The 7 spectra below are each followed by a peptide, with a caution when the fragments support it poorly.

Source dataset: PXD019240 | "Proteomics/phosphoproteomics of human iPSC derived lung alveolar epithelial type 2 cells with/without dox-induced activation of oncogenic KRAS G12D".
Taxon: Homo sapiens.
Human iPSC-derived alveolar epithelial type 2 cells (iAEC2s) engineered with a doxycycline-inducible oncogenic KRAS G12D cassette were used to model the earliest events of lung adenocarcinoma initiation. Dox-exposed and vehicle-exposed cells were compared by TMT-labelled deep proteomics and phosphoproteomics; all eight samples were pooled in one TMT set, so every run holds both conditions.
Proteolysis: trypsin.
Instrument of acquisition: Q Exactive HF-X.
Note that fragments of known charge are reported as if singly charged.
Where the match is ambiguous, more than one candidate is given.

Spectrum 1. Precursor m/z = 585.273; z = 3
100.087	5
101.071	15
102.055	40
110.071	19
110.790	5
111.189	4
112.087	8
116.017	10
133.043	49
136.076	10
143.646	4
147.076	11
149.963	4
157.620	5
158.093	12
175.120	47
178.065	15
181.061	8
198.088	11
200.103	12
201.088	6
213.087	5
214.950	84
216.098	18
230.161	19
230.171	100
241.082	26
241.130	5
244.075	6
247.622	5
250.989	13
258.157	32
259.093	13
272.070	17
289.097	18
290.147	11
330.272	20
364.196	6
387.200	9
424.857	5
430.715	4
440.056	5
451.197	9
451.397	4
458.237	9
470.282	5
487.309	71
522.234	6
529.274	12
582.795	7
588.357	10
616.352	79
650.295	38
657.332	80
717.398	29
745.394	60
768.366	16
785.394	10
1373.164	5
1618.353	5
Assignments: [(175.120, "y1 +R"), (451.197, "y3 +EM[+15.9949]"), (522.234, "y4 +A"), (650.295, "y6 +GA"), (487.309, "b2 +K[+229.1629]E"), (616.352, "b3 +E"), (745.394, "b4 +E"), (158.093, "y1-NH3"), (258.157, "y2-CH4SO"), (387.200, "y3-CH4SO"), (458.237, "y4-CH4SO"), (529.274, "y5-CH4SO"), (657.332, "y7-CH4SO"), (785.394, "y8-CH4SO"), (470.282, "b2-NH3"), (364.196, "b4-H2O^2"), (330.272, "a1"), (588.357, "a3"), (717.398, "a4"), (200.103, "int. AGA"), (101.071, "imm Q"), (102.055, "imm E"), (112.087, "imm R-NH3"), (133.043, "imm C(cam)"), (230.171, "cleaved tag")]
Rank 1: K[+229.1629]EEEC[+57.0215]QAGAAEM[+15.9949]R
Estimated confidence: high
Monoisotopic mass: 1752.7974 Da

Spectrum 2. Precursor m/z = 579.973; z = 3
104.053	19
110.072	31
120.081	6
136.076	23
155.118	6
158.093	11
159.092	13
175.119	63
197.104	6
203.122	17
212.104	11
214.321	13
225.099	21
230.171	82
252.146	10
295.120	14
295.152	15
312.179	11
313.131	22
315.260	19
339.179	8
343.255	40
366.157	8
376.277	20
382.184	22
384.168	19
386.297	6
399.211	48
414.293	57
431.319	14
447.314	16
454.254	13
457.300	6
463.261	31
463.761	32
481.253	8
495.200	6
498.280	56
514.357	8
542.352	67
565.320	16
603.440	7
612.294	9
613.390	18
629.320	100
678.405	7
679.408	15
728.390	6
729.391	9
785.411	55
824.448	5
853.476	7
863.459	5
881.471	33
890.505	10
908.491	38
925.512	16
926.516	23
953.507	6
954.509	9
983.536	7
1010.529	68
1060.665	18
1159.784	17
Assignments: [(175.119, "y1 +R"), (312.179, "y2 +H"), (399.211, "y3 +S"), (498.280, "y4 +V"), (629.320, "y5 +M"), (728.390, "y6 +V"), (785.411, "y7 +G"), (343.255, "b1 +[+229.1629]-L"), (414.293, "b2 +A"), (542.352, "b3 +Q"), (613.390, "b4 +A"), (953.507, "b7 +N[-17.0265]GW"), (1010.529, "b8 +G"), (158.093, "y1-NH3"), (295.152, "y2-NH3"), (382.184, "y3-NH3"), (481.253, "y4-NH3"), (612.294, "y5-NH3"), (315.260, "a1"), (386.297, "a2"), (514.357, "a3"), (925.512, "a7"), (197.104, "int. SH-CO"), (225.099, "int. SH"), (104.053, "imm M"), (110.072, "imm H"), (159.092, "imm W"), (230.171, "cleaved tag")]
Rank 1: [+229.1629]-LAQAN[-17.0265]GWGVMVSHR
Estimated confidence: moderate

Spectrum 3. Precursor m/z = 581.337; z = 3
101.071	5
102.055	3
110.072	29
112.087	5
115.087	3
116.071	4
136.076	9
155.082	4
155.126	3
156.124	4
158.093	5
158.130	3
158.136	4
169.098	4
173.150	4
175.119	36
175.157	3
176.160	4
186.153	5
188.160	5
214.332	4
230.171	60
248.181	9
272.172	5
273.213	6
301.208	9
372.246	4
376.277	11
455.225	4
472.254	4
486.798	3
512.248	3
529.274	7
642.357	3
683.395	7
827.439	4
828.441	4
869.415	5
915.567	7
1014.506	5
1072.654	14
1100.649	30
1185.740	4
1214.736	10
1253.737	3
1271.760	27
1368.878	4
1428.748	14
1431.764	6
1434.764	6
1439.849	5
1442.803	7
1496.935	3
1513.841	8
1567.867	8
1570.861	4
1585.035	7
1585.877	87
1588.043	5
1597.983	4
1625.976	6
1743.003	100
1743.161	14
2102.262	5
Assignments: [(175.119, "y1 +R"), (472.254, "y4 +PAE"), (529.274, "y5 +G"), (642.357, "y6 +L"), (827.439, "y8 +GQ"), (301.208, "b1 +[+229.1629]-A"), (372.246, "b2 +A"), (915.567, "b5 +K[+229.1629]GE"), (486.798, "b6^2 +G"), (1100.649, "b7 +Q"), (158.093, "y1-NH3"), (455.225, "y4-NH3"), (512.248, "y5-NH3"), (1253.737, "b9-NH3"), (273.213, "a1"), (1072.654, "a7"), (101.071, "imm Q"), (102.055, "imm E"), (112.087, "imm R-NH3"), (230.171, "cleaved tag"), (828.441, "y8 M+1")]
Rank 1: [+229.1629]-AAK[+229.1629]GEGQLGPAER
Estimated confidence: very high
Monoisotopic mass: 1740.9888 Da; Specificity: one end was not made by the enzyme

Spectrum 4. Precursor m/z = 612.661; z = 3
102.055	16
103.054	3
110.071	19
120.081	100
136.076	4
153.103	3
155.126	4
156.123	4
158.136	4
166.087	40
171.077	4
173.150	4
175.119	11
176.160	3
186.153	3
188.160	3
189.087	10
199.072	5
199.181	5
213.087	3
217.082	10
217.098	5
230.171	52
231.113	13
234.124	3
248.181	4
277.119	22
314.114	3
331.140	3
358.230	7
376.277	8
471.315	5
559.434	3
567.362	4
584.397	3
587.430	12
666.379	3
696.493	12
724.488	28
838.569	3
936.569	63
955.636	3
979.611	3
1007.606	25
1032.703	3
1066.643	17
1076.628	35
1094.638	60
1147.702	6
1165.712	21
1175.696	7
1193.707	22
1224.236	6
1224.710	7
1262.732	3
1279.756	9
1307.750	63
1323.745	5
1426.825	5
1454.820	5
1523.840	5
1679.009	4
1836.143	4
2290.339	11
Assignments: [(166.087, "y1 +F"), (587.430, "b1 +[+229.1629]-K[+229.1629]"), (724.488, "b2 +H"), (936.569, "b4 +PD"), (1007.606, "b5 +A"), (1094.638, "b6 +S"), (1193.707, "b7 +V"), (1307.750, "b8 +N"), (1454.820, "b9 +F"), (277.119, "y2-H2O"), (1076.628, "b6-H2O"), (1175.696, "b7-H2O"), (1523.840, "b10-H2O"), (559.434, "a1"), (696.493, "a2"), (979.611, "a5"), (1066.643, "a6"), (1165.712, "a7"), (1279.756, "a8"), (1426.825, "a9"), (189.087, "int. SE-CO"), (199.072, "int. SE-H2O"), (213.087, "int. PD"), (217.082, "int. SE"), (102.055, "imm E"), (110.071, "imm H"), (120.081, "imm F"), (230.171, "cleaved tag")]
Rank 1: [+229.1629]-K[+229.1629]HPDASVNFSEF
Estimated confidence: very high
Monoisotopic mass: 1834.9619 Da; Specificity: one end was not made by the enzyme

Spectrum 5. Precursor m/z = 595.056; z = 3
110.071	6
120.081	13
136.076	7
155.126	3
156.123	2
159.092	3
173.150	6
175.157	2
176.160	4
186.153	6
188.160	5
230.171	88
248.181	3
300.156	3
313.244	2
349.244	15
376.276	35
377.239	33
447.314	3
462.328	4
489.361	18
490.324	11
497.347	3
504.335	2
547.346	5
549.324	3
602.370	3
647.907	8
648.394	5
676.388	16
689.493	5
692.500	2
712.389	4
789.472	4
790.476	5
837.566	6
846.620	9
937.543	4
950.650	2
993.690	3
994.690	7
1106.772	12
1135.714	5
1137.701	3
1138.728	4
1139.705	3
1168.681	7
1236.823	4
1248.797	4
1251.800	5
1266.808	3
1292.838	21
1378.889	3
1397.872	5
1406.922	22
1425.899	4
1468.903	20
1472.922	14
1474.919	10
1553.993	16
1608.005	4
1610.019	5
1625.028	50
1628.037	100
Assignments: [(376.276, "y1 +K[+229.1629]"), (489.361, "y2 +L"), (846.620, "y3 +K[+229.1629]"), (993.690, "y4 +F"), (497.347, "y4^2"), (1106.772, "y5 +L"), (1292.838, "y7 +GE"), (377.239, "b1 +[+229.1629]-F"), (490.324, "b2 +I"), (547.346, "b3 +G"), (676.388, "b4 +E"), (789.472, "b5 +L"), (349.244, "a1"), (462.328, "a2"), (648.394, "a4"), (300.156, "int. IGE"), (120.081, "imm F"), (230.171, "cleaved tag"), (790.476, "b5 M+1"), (994.690, "y4 M+1")]
Rank 1: [+229.1629]-FIGELFK[+229.1629]LK[+229.1629] at M+1
Estimated confidence: very high
Monoisotopic mass: 1781.1424 Da

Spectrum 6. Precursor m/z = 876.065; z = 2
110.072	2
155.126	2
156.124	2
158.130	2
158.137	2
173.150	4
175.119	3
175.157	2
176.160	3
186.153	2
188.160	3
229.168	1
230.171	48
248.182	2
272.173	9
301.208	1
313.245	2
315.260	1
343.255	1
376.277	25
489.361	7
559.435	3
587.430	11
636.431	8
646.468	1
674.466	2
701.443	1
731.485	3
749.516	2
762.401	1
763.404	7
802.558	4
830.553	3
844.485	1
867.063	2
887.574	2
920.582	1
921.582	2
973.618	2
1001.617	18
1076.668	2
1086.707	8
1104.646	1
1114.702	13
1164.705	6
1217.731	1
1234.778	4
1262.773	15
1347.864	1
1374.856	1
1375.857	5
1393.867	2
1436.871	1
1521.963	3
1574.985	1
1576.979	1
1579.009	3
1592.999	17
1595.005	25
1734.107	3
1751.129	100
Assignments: [(376.277, "y1 +K[+229.1629]"), (489.361, "y2 +I"), (636.431, "y3 +F"), (749.516, "y4 +I"), (920.582, "y6 +GN"), (1076.668, "y8 +GV"), (587.430, "b1 +[+229.1629]-K[+229.1629]"), (674.466, "b2 +S"), (731.485, "b3 +G"), (830.553, "b4 +V"), (887.574, "b5 +G"), (1001.617, "b6 +N"), (1114.702, "b7 +I"), (1374.856, "b9 +FI"), (559.435, "a1"), (646.468, "a2"), (802.558, "a4"), (973.618, "a6"), (1086.707, "a7"), (230.171, "cleaved tag"), (921.582, "y6 M+1"), (1375.857, "b9 M+1")]
Rank 1: [+229.1629]-K[+229.1629]SGVGNIFIK[+229.1629] at M+1
Estimated confidence: very high
Monoisotopic mass: 1749.1121 Da

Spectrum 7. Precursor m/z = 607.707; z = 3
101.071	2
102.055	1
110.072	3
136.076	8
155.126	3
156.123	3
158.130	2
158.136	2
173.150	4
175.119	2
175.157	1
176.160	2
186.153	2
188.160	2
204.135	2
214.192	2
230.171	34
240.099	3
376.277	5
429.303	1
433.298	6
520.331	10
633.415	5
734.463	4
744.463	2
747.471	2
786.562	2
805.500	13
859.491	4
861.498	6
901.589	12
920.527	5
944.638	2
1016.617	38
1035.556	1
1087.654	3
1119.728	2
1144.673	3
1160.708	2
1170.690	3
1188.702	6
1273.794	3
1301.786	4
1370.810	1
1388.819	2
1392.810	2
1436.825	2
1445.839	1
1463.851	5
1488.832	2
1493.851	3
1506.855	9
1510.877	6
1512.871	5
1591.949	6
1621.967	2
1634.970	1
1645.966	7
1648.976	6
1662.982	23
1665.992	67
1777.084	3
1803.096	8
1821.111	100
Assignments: [(376.277, "y1 +K[+229.1629]"), (433.298, "y2 +G"), (520.331, "y3 +S"), (633.415, "y4 +L"), (734.463, "y5 +T"), (805.500, "y6 +A"), (920.527, "y7 +D"), (1035.556, "y8 +D"), (1392.810, "y9 +K[+229.1629]"), (1463.851, "y10 +A"), (429.303, "b2 +K[+229.1629]A"), (786.562, "b3 +K[+229.1629]"), (901.589, "b4 +D"), (1016.617, "b5 +D"), (1087.654, "b6 +A"), (1188.702, "b7 +T"), (1301.786, "b8 +L"), (1388.819, "b9 +S"), (1445.839, "b10 +G"), (1170.690, "b7-H2O"), (1370.810, "b9-H2O"), (1160.708, "a7"), (1273.794, "a8"), (1821.111, "precursor"), (230.171, "cleaved tag")]
Rank 1: K[+229.1629]AK[+229.1629]DDATLSGK[+229.1629]
Estimated confidence: moderate
Could also be: [+229.1629]-KAK[+229.1629]DDATLSGK[+229.1629], very low